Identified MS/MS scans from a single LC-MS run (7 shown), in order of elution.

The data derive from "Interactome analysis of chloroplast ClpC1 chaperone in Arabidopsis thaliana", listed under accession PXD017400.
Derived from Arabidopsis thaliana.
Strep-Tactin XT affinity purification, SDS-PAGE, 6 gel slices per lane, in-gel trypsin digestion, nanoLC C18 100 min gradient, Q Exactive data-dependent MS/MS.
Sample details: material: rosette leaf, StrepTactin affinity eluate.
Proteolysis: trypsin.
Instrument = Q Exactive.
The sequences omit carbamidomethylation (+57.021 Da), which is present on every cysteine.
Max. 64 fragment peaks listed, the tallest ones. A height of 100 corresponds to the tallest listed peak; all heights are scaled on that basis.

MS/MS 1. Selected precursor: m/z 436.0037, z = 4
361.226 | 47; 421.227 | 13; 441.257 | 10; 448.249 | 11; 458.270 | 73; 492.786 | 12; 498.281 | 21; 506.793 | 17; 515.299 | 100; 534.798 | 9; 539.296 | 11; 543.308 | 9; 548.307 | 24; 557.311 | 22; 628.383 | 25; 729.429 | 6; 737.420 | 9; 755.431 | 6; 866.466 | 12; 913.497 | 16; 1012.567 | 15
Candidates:
1) TKEPKVETVTLGPSVR - 90%
Peaks accounted for: 361.23 -> y3, 448.25 -> b8-18^2, 458.27 -> y4, 498.28 -> b9-17^2, 506.79 -> b9^2, 515.30 -> y5, 548.31 -> b10-18^2, 557.31 -> b10^2, 628.38 -> y6, 729.43 -> y7, 913.50 -> b8, 1012.57 -> b9

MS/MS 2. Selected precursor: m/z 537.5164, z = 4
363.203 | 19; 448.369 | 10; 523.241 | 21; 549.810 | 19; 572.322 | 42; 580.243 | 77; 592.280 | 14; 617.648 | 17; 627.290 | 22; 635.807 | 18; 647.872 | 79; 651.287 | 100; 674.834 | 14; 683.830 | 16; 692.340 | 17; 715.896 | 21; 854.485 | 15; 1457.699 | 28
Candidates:
1) EVM[+15.9949]HNKNNVTSIIAGCTSR - 90%
Peaks accounted for: 363.20 -> y3, 580.24 -> y5, 592.28 -> b10^2, 627.29 -> b11-17^2, 635.81 -> b11^2, 651.29 -> y6, 683.83 -> b12-17^2, 692.34 -> b12^2

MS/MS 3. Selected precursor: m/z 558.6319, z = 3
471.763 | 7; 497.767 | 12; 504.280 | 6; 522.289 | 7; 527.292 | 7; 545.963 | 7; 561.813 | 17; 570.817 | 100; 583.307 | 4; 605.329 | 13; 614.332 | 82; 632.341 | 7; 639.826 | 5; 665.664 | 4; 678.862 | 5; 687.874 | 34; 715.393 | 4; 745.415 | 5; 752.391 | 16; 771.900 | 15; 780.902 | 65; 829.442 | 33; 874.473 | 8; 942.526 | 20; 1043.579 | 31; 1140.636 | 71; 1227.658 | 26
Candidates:
1) LGEFSPTINFRGHAK - 99%
Peaks accounted for: 471.76 -> y8^2, 522.29 -> y9^2, 561.81 -> y10-18^2, 570.82 -> y10^2, 605.33 -> y11-18^2, 614.33 -> y11^2, 678.86 -> y12-18^2, 687.87 -> y12^2, 715.39 -> y6, 752.39 -> y13^2, 771.90 -> y14-18^2, 780.90 -> y14^2, 829.44 -> y7, 942.53 -> y8, 1043.58 -> y9, 1140.64 -> y10, 1227.66 -> y11

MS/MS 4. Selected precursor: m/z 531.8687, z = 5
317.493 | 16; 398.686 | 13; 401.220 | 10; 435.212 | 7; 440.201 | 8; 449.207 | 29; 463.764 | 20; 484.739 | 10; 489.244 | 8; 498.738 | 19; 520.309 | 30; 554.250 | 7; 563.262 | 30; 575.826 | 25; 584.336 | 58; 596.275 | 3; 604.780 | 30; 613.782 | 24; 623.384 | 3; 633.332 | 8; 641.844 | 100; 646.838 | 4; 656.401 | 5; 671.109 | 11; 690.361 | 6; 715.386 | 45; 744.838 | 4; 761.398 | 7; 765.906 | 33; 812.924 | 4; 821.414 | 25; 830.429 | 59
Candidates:
1) HSGRPGGM[+15.9949]TVETFDQLQQRIPER - 90%
Peaks accounted for: 398.69 -> b8^2, 401.22 -> y3, 440.20 -> b9-18^2, 449.21 -> b9^2, 463.76 -> y7^2, 498.74 -> b10^2, 520.31 -> y8^2, 554.25 -> b11-18^2, 563.26 -> b11^2, 575.83 -> y9-17^2, 584.34 -> y9^2, 604.78 -> b12-18^2, 613.78 -> b12^2, 633.33 -> y10-17^2, 641.84 -> y10^2, 715.39 -> y11^2, 744.84 -> b14^2, 765.91 -> y12^2, 821.41 -> y13-18^2, 830.43 -> y13^2

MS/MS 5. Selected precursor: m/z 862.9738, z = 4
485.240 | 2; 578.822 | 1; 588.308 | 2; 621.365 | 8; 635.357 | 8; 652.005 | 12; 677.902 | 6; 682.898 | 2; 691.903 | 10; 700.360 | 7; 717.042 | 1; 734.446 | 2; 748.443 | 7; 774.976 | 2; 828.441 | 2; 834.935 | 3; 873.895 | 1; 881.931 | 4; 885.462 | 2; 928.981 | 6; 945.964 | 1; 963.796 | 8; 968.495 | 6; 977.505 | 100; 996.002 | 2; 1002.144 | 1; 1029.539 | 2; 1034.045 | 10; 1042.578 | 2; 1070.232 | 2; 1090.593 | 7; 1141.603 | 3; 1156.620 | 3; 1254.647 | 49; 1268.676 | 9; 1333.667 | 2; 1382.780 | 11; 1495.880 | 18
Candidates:
1) IKEAEEKTLGGILLPSTAQSKPQGGEVVAVGEGR - 90%
Peaks accounted for: 485.24 -> int(PSTAQ), 578.82 -> b11^2, 588.31 -> y6, 635.36 -> b12^2, 652.01 -> y20^3, 682.90 -> b13-18^2, 691.90 -> b13^2, 700.36 -> b6, 748.44 -> b14^2, 828.44 -> b7, 834.94 -> y17^2, 885.46 -> y18^2, 928.98 -> y19^2, 968.50 -> y20-18^2, 977.51 -> y20^2, 1029.54 -> y11, 1034.05 -> y21^2, 1042.58 -> b9, 1090.59 -> y22^2, 1156.62 -> b11, 1254.65 -> y13, 1382.78 -> b13, 1495.88 -> b14

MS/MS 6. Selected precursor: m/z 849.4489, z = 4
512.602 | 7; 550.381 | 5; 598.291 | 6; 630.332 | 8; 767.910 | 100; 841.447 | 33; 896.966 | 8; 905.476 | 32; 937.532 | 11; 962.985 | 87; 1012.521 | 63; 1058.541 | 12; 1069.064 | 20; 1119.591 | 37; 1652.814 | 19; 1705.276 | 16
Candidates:
1) TDKIKDEDIVTLVDQFPGQSIDFFGALRAR - 90%
Peaks accounted for: 767.91 -> y14^2, 841.45 -> y15^2, 896.97 -> y16-17^2, 905.48 -> y16^2, 937.53 -> y8, 962.99 -> y17^2, 1012.52 -> y18^2, 1058.54 -> b9, 1069.06 -> y19^2, 1119.59 -> y20^2

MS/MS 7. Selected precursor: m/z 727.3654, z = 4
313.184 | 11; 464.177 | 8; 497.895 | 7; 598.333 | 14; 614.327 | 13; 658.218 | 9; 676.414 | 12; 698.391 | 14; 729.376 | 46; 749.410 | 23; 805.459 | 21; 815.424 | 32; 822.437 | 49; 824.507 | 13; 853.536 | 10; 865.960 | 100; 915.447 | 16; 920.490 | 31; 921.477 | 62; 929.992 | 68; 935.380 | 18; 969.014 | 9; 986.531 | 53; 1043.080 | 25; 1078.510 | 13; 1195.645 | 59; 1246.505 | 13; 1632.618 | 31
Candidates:
1) FGGSDNDELLQSFTSLFKDEYKIPR - 90%
Peaks accounted for: 464.18 -> b5, 598.33 -> y9^2, 676.41 -> y5, 698.39 -> y11^2, 805.46 -> y6, 822.44 -> y13^2, 865.96 -> y14^2, 920.49 -> y7, 921.48 -> y15-17^2, 929.99 -> y15^2, 935.38 -> b9, 986.53 -> y16^2, 1043.08 -> y17^2, 1195.65 -> y9, 1246.51 -> b12-17